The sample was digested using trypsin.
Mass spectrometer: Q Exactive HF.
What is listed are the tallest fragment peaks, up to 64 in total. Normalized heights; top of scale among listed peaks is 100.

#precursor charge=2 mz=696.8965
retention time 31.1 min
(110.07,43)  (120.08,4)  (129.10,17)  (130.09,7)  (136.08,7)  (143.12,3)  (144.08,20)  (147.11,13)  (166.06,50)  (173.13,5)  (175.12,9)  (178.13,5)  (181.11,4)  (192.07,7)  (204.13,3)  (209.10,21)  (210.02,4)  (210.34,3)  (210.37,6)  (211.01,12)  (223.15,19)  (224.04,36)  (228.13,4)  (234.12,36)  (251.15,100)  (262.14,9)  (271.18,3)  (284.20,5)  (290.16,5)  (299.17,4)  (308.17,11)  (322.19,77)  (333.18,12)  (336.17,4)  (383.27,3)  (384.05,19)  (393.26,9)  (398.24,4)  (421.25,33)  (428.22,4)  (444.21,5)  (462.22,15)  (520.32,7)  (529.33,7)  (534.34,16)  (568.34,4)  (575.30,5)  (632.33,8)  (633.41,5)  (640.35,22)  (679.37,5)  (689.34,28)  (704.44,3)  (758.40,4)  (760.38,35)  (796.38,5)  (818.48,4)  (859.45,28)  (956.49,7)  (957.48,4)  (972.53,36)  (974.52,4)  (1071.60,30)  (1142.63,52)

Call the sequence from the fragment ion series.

The precursor's neutral mass is 1391.778 Da, given m/z 696.8965 and charge 2+.

The y-ion series, read from the C-terminus, with a start of 19.018 (water plus a proton):
y1 147.11: +128.09 = K
y2 262.14: +115.03 = D
y3 333.18: +71.04 = A
y4 462.22: +129.04 = E
y5 575.30: +113.08 = L/I
y6 632.33: +57.03 = G
y7 689.34: +57.01 = G
y8 760.38: +71.04 = A
y9 859.45: +99.07 = V
y10 972.53: +113.08 = L/I
y11 1071.60: +99.07 = V
y12 1142.63: +71.03 = A
Last y ion to whole peptide (MH+): 250.16 = a gap consistent with H + L/I

Reading the b ions from the N-terminus, with a proton (1.007) as the start:
b2 251.15: +250.14 = a gap consistent with H + L/I
b3 322.19: +71.04 = A
b4 421.25: +99.06 = V
b5 534.34: +113.09 = L/I
b6 633.41: +99.07 = V
b7 704.44: +71.03 = A
b? 818.48: +114.04 = possibly N, or G + G

That gives <gap 250.14>AVLVAGGLEADK; these steps do not settle the rest. Read L as L or I.

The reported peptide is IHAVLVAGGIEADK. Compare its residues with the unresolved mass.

- IH: calculated 250.143, observed 250.14
Calculated mass 1391.777 Da; observed 1391.778 Da.

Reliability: confident, 99%
Labelled peaks: 251.15 is b2, 322.19 is b3, 1142.63 is y12, 110.07 is imm. H, 972.53 is y10, 760.38 is y8, 421.25 is b4, 1071.60 is y11, 689.34 is y7, 859.45 is y9, 640.35 is y13++, 209.10 is int HA, 223.15 is a2, 129.10 is y1-H2O, 534.34 is b5, 462.22 is y4, 147.11 is y1, 333.18 is y3, 308.17 is int HAV, 393.26 is a4, 262.14 is y2, 632.33 is y6, 130.09 is y1-NH3, 284.20 is int AVL, 444.21 is y4-H2O, 575.30 is y5, 633.41 is b6, 818.48 is b9, 181.11 is int HA-CO, 299.17 is int AGGI, 228.13 is int VAG, 704.44 is b7, 383.27 is int AVLV